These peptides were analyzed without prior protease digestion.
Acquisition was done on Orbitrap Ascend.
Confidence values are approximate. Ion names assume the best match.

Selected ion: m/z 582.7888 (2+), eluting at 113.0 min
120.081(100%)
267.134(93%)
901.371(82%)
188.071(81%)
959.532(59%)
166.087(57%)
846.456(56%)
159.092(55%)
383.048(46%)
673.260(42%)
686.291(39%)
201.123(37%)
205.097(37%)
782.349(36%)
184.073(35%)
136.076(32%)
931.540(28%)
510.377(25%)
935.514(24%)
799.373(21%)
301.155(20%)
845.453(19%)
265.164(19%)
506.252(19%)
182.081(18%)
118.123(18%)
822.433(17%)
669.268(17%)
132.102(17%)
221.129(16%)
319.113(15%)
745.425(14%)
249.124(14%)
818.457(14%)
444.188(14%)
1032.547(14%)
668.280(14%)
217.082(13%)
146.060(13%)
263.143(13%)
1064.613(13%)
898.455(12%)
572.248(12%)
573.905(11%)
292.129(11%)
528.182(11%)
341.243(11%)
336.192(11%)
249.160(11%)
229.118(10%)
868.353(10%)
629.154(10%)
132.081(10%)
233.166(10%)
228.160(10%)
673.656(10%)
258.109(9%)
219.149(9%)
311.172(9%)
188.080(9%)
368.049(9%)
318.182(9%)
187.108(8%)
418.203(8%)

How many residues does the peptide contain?
It contains 9 residues.

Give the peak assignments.
166.087: y(1) +F; 267.134: y(2) +T; 258.109: b(2) +QE; 444.188: b(3) +W; 572.248: b(4) +Q; 686.291: b(5) +N; 799.373: b(6) +L; 249.124: y(2)-H2O; 668.280: b(5)-H2O; 669.268: b(5)-NH3; 782.349: b(6)-NH3; 120.081: imm F; 159.092: imm W

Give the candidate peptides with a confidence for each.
{"QEWQNLVTF": "99%"}

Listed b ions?
b2, b3, b4, b5 and b6.